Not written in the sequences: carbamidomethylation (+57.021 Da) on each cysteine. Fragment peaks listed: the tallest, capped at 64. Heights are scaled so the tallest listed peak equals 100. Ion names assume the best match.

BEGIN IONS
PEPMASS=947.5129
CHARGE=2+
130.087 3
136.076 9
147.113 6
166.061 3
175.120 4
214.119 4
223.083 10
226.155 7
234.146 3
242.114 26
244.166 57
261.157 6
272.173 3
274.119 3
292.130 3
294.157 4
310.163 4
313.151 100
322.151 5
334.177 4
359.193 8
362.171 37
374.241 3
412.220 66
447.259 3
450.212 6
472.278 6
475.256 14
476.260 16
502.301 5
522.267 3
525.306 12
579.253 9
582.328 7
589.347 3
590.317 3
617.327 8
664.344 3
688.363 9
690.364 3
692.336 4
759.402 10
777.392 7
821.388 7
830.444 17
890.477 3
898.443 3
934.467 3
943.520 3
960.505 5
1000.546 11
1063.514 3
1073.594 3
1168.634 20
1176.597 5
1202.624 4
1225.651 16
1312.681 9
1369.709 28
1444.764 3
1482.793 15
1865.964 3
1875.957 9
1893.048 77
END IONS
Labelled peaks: y1 +K (147.113), y2 +N (261.157), y3 +L (374.241), y4 +Q (502.301), y5 +D (617.327), y6 +A (688.363), y7 +A (759.402), y8 +A (830.444), y9 +L (943.520), y10 +G (1000.546), y12 +PA (1168.634), y13 +G (1225.651), y14 +S (1312.681), y15 +G (1369.709), y16 +I (1482.793), b2 +[+27.9949]-NV (242.114), b3 +A (313.151), b4 +V (412.220), b5 +I (525.306), b6 +G (582.328), y1-NH3 (130.087), b11-NH3 (934.467), a2 (214.119)
Possible sequences:
1. [+27.9949]-NVAVIGSGPAGLAAADQLNK | 90%
Formula: C81H136N24O28
Calculated mass: 1892.9956 Da
Mass error: +8.3 ppm
Share of listed intensity explained: 51%
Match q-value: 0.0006
Source protein: Glutamate synthase [NADH] (SMACR_02431, A0A8S8ZNE8)
Position in protein: 1757-1776
Order not fixed by the main ion series: N1-V2, P9-A10

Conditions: Sample origin: Sordaria macrospora. The sample: material: mycelium; medium: Sordaria Westergaard's medium with 50 nM biotin and 40 mg/L arginine; time: 4 days growth; treatment: biotin boost 10 µM, 30 min; extract: biotin affinity purification (Strep-Tactin). Proteins were proteolysed with trypsin. The instrument in this experiment was Q Exactive HF. The software merged each recognised isotope cluster into one peak at charge 1.